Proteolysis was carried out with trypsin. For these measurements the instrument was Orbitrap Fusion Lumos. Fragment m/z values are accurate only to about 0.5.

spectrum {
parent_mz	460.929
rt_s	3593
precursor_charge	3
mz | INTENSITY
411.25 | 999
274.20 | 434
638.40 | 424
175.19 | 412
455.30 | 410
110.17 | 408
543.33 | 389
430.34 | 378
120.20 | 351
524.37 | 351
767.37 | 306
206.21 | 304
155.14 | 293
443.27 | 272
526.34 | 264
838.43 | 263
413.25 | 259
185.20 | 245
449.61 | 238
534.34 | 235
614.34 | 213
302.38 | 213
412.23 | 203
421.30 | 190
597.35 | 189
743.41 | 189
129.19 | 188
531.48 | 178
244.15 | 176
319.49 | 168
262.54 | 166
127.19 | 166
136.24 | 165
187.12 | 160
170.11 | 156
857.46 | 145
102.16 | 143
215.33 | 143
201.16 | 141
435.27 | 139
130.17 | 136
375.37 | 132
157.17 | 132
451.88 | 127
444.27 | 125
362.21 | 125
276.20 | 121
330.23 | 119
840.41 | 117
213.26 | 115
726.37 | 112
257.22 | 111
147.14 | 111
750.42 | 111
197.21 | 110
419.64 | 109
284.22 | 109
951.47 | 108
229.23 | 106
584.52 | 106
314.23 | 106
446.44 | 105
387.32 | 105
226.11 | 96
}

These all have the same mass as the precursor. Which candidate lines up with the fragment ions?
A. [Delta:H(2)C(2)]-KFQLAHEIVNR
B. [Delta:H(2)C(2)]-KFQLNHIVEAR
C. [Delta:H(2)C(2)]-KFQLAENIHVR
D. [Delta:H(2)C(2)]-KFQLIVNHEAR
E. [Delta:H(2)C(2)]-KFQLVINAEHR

C, [Delta:H(2)C(2)]-KFQLAENIHVR. b and y ion matches: 11 for A, 10 for B, 20 for C, 11 for D and 10 for E.

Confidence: very likely
Labelled peaks: 110.17 [imm. H], 120.20 [imm. F], 127.19 [a1], 155.14 [b1], 175.19 [y1], 206.21 [y3^2], 257.22 [y2-17], 274.20 [y2], 284.22 [b2-18], 411.25 [y3], 413.25 [b3-17], 430.34 [b3], 455.30 [precursor-18^3], 524.37 [y4], 526.34 [b4-17], 543.33 [b4], 614.34 [b5], 638.40 [y5], 743.41 [b6], 750.42 [y6-17], 767.37 [y6], 838.43 [y7], 857.46 [b7], 951.47 [y8]